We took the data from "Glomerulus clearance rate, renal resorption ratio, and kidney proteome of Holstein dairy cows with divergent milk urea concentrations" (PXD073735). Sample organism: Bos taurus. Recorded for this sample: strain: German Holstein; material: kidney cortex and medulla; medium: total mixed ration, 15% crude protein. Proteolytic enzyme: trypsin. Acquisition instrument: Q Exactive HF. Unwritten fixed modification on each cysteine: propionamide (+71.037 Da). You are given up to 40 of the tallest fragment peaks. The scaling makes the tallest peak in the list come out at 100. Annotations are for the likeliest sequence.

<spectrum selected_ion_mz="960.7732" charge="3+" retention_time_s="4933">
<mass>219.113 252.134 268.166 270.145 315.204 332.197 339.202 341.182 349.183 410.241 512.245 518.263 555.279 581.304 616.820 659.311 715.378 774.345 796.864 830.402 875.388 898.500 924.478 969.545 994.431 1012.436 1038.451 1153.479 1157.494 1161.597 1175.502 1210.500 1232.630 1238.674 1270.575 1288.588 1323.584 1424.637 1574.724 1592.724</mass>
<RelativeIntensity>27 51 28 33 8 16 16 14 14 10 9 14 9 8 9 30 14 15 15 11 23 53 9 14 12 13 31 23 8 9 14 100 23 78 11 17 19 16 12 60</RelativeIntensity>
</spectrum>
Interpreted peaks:
y3	349.183
y4	512.245
y5	659.311
y6	774.345
y7	875.388
y8	1038.451
y9	1153.479
y10	1210.500
y11	1323.584
y12	1424.637
y14	1592.724
y14²⁺	796.864
b2	219.113
b10	1012.436
b11	1175.502
b12	1288.588
y14-H2O	1574.724
b10-H2O	994.431
b11-H2O	1157.494
b12-H2O	1270.575
int(PAT-H2O)	252.134
int(PAT)	270.145
int(PATIGD)	555.279
Putative peptide: AFTSQASATM(ox)YLPATIGDYTDFYSSR
Confidence: 99%
Formula: C128H186N30O44S | Calculated mass: 2879.2960 Da | Error: +0.6 ppm | Intensity explained: 63% | Source protein: Fumarylacetoacetase (FAH, A5PKH3) | Protein positions: 106-131 | Organism: Bos taurus